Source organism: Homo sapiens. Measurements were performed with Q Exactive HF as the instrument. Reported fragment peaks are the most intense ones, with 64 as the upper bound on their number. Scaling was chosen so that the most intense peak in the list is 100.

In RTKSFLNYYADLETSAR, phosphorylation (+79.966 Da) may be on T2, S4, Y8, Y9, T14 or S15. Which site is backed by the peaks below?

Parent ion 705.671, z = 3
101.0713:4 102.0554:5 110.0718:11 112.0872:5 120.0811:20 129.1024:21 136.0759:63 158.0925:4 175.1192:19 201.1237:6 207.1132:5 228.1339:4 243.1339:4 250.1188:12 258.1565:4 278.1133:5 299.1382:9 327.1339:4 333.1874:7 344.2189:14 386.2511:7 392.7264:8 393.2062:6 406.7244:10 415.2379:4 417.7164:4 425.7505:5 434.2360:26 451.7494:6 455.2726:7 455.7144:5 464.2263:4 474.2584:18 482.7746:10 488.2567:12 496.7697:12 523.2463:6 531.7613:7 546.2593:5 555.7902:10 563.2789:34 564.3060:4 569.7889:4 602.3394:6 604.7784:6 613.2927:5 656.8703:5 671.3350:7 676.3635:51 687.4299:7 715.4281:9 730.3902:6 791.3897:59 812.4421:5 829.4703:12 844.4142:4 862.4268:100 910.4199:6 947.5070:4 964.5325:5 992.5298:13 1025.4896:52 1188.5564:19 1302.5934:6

The assignment to S4 agrees with b2 at 258.1565 and b3 at 386.2511, while the assignment to T2 does not. Supporting ion data: b7²⁺ at 464.2263, y10 at 1188.5564 and y11 at 1302.5934. Fit: S4, not Y8. A fit to y9 at 1025.4896, y10 at 1188.5564 and y11 at 1302.5934 is obtained with S4 and not with Y9. The site turns out to be S4: RTKS[+79.9663]FLNYYADLETSAR.

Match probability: 0.98
Interpreted peaks: 102.0554 is E immonium, 112.0872 is R-NH3 immonium, 120.0811 is F immonium, 136.0759 is Y immonium, 158.0925 is y1-NH3, 175.1192 is y1, 228.1339 is LN internal, 243.1339 is LE internal, 250.1188 is NY-CO internal, 258.1565 is b2, 278.1133 is NY internal, 299.1382 is YY-CO internal, 327.1339 is YY internal, 333.1874 is y3, 386.2511 is b3, 415.2379 is b7-H3PO4²⁺, 434.2360 is y4, 455.2726 is b4-H3PO4, 455.7144 is b7-NH3²⁺, 464.2263 is b7²⁺, 496.7697 is b8-H3PO4²⁺, 563.2789 is y5, 602.3394 is b5-H3PO4, 671.3350 is b11-H3PO4²⁺, 676.3635 is y6, 715.4281 is b6-H3PO4, 791.3897 is y7, 829.4703 is b7-H3PO4, 844.4142 is y8-H2O, 862.4268 is y8, 910.4199 is b7-NH3, 992.5298 is b8-H3PO4, 1025.4896 is y9, 1188.5564 is y10, 1302.5934 is y11